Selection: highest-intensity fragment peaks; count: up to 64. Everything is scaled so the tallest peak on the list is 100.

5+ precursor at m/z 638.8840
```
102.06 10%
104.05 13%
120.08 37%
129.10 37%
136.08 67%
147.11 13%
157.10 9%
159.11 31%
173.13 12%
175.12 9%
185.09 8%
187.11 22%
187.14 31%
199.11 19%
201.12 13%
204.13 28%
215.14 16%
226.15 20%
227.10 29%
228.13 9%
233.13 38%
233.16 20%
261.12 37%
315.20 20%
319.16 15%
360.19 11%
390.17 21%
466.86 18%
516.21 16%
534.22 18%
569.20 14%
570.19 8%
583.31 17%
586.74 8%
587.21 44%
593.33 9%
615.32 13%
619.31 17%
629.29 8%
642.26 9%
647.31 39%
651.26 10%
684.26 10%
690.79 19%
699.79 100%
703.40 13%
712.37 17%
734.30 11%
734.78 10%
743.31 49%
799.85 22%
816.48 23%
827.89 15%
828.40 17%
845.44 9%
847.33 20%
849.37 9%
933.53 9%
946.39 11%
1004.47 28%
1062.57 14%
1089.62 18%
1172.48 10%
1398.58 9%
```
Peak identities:
- 147.11: y1 +K
- 204.13: y2 +G
- 319.16: y3 +D
- 712.37: y6 +HQK
- 1172.48: y10
- 586.74: y10++
- 651.26: y11++ +E
- 1398.58: y12 +P
- 699.79: y12++
- 466.86: y12+++
- 743.31: y13++ +S
- 799.85: y14++ +L
- 261.12: b2 +M[+15.9949]L
- 390.17: b3 +E
- 534.22: b5 +SG
- 647.31: b6 +L
- 129.10: y1-H2O
- 187.11: y2-NH3
- 642.26: y11-H2O++
- 690.79: y12-H2O++
- 734.30: y13-H2O++
- 516.21: b5-H2O
- 583.31: b6-CH4SO
- 629.29: b6-H2O
- 233.13: a2
- 619.31: a6
- 157.10: int(SP-CO)
- 173.13: int(LS-CO)
- 185.09: int(SP)
- 199.11: int(PE-CO)
- 201.12: int(LS)
- 227.10: int(PE)
- 360.19: int(PYV)
- 587.21: int(PEMND)
- 684.26: int(PEMNDP)
- 102.06: immonium E
- 104.05: immonium M
- 136.08: immonium Y
Candidate: M[+15.9949]LESGLPEMNDPYVLSPEDDDDHQKDGK
ID confidence: 99%
Alternative assignments: n/a
Mods: oxidation on M1; Chemical formula: C133H204N34O53S2; Monoisotopic mass: 3189.3754 Da; Cleavages seen: 13 of 27; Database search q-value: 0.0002; Protein match: Zinc finger protein 384 (ZNF384, Q8TF68); Position in protein: 199-226; Organism: Homo sapiens

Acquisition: Species: Homo sapiens. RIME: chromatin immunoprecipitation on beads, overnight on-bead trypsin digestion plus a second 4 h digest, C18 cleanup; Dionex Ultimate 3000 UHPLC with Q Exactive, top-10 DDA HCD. Sample conditions: extract: RIME chromatin immunoprecipitation. Digestion of the proteins employed trypsin. How were the spectra acquired? On Q Exactive, using HCD.